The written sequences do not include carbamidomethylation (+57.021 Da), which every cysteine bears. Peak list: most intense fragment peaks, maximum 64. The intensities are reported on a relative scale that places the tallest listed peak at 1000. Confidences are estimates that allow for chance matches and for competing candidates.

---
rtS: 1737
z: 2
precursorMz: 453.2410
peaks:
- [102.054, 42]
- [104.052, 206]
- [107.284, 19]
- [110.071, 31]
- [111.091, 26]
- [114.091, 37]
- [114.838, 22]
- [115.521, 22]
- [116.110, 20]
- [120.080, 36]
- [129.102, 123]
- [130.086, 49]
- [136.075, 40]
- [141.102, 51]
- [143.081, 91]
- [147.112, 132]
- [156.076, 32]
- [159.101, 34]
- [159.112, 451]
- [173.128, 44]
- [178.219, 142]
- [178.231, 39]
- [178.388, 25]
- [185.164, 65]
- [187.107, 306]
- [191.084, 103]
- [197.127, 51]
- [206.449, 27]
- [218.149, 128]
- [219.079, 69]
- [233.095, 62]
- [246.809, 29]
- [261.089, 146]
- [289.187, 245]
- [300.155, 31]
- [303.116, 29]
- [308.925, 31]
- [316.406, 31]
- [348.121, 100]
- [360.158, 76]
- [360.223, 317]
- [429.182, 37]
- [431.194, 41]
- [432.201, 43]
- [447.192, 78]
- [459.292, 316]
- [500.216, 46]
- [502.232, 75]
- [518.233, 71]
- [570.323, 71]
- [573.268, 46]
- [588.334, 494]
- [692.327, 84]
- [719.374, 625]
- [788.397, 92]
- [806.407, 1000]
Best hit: VSMEVAAAK
Match probability: 0.99
Next best: n/a
Mods: none
Elemental formula: C38H68N10O13S
Theoretical neutral mass: 904.4688 Da
Intensity explained: 81%
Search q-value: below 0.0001
From protein: 1-acyl-sn-glycerol-3-phosphate acyltransferase gamma (AGPAT3, Q9NRZ7)
Protein positions: 187-195
Order taken from the database: none
What each peak is:
mz,ion
102.05,Imm-E
104.05,Imm-M
129.10,y1-H2O
130.09,y1-NH3
143.08,int. AA
147.11,y1
159.11,a2
187.11,b2
191.08,int. SM-CO
218.15,y2
219.08,int. SM
233.10,int. ME-CO
261.09,int. ME
289.19,y3
300.16,int. EVA
348.12,int. SME
360.16,int. MEV
360.22,y4
429.18,b4-H2O
431.19,int. MEVA
447.19,b4
459.29,y5
570.32,y6-H2O
588.33,y6
719.37,y7
788.40,y8-H2O
806.41,y8

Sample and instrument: The sample material stems from Homo sapiens. Sample details: material: retinal pigment epithelium, organelle-enriched fraction; clinical group: no AMD (Minnesota Grading System stage 1). The enzyme used for digestion was trypsin. Measurements were performed with Orbitrap Fusion Lumos as the instrument.